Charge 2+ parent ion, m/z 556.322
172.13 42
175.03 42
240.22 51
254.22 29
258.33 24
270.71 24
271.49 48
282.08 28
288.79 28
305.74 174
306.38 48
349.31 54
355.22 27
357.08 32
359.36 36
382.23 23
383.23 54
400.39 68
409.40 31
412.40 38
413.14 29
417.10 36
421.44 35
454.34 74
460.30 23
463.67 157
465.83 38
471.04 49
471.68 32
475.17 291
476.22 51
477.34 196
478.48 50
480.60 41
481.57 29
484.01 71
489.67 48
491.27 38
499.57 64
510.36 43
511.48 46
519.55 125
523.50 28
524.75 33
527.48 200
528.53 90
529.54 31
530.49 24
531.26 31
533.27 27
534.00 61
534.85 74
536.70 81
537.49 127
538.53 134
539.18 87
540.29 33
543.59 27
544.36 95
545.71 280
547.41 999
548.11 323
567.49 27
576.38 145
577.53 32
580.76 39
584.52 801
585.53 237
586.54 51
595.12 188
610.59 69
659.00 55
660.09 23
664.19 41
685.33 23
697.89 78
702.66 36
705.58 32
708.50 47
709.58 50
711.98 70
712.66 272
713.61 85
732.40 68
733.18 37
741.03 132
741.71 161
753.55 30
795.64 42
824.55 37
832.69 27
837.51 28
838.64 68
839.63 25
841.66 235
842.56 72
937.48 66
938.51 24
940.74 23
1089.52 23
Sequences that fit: {"(+57.02)-GGVEKGPAALR": "likely"}
Annotation: 359.36 (y3), 400.39 (b4), 511.48 (b5-NH3), 527.48 (y5), 547.41 (parent-H2O^2+), 584.52 (y6), 712.66 (y7), 713.61 (y7 M+1), 753.55 (b8), 824.55 (b9), 841.66 (y8), 842.56 (y8 M+1), 940.74 (y9)

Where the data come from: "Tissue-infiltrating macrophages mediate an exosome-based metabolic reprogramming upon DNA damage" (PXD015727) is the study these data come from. Sample species: Mus musculus. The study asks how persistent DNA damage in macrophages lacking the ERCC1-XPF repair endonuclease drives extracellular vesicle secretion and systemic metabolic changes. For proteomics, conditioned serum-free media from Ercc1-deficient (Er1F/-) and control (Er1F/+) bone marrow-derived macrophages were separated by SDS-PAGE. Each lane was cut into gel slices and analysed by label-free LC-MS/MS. Sample details: run type: fraction series; material: bone marrow-derived macrophage conditioned medium; medium: serum-free medium; time: 24 hours culture; extract: SDS-PAGE gel slices, in-gel trypsin digest. The sample was digested using trypsin. Acquired on LTQ Orbitrap. Expect fragment mass errors of up to 0.5 m/z.